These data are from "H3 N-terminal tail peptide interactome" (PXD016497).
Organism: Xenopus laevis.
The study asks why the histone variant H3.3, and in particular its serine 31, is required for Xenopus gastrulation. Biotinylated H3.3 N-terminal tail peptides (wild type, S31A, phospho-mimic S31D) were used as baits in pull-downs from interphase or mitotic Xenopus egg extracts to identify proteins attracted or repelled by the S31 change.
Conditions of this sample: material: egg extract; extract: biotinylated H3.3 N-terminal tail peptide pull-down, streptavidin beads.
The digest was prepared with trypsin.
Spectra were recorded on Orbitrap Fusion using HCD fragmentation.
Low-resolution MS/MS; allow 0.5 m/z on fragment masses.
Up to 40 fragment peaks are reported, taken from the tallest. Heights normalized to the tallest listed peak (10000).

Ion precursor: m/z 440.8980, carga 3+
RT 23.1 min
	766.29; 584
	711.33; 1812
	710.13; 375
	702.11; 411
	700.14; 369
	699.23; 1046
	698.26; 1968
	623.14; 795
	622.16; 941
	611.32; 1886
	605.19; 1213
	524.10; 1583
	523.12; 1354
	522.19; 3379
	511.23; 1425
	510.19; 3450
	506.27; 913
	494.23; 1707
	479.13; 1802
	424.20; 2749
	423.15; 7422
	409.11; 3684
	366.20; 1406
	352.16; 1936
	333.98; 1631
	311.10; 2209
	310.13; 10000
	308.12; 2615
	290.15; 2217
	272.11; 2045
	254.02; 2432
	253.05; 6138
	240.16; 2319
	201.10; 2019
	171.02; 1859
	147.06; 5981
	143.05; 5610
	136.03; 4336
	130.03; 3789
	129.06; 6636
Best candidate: GLHDVTSTTVYK
Match probability: 99%
PTMs: none
Elemental formula: C58H93N15O20
Precursor error: +0.0 ppm
Share of listed intensity explained: 67%
Bond coverage: 10 of 11
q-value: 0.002
Order taken from the database: G1-L2
Fragment ions: 129.06 y1-H2O; 136.03 immonium Y; 143.05 a2; 147.06 y1; 171.02 b2; 290.15 b3-H2O; 308.12 b3; 310.13 y2; 409.11 y3; 423.15 b4; 424.20 b4 M+1; 494.23 a5; 506.27 b10^2+; 510.19 y4; 511.23 y4 M+1; 522.19 b5; 523.12 b5 M+1; 611.32 y5; 698.26 y6; 699.23 y6 M+1; 710.13 b7